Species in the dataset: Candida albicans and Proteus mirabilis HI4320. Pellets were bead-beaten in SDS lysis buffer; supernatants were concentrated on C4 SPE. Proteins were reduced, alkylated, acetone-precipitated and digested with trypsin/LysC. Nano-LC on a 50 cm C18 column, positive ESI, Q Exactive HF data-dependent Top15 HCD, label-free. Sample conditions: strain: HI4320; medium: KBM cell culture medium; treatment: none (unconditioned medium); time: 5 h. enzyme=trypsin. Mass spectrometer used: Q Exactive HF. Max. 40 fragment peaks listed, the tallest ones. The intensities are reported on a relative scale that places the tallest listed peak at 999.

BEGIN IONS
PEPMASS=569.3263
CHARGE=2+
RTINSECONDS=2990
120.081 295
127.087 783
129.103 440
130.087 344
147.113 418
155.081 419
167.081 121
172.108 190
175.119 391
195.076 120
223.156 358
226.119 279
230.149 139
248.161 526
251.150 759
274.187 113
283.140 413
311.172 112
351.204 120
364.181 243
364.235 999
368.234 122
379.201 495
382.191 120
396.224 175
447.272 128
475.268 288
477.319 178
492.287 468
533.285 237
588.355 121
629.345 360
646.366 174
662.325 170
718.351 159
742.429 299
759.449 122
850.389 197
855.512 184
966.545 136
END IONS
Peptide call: GPQLLHIMTK
Conf.: 0.99
Molecular formula: C51H88N14O13S
Explained intensity: 73%
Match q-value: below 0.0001
Source protein: 1-deoxy-D-xylulose-5-phosphate synthase (dxs, B4EU31)
Location: 274-283
Measured neutral mass: 1136.638 Da
Assignments:
127.087 a2
129.103 y1-18
130.087 y1-17
147.113 y1
155.081 b2
223.156 int. LH-28
226.119 int. PQ
230.149 y2-18
248.161 y2
251.150 int. LH
283.140 b3
364.235 int. LLH
379.201 y3
382.191 int. HIM
396.224 b4
477.319 int. LLHI
492.287 y4
629.345 y5
646.366 b6
742.429 y6
759.449 b7
855.512 y7
966.545 y8-17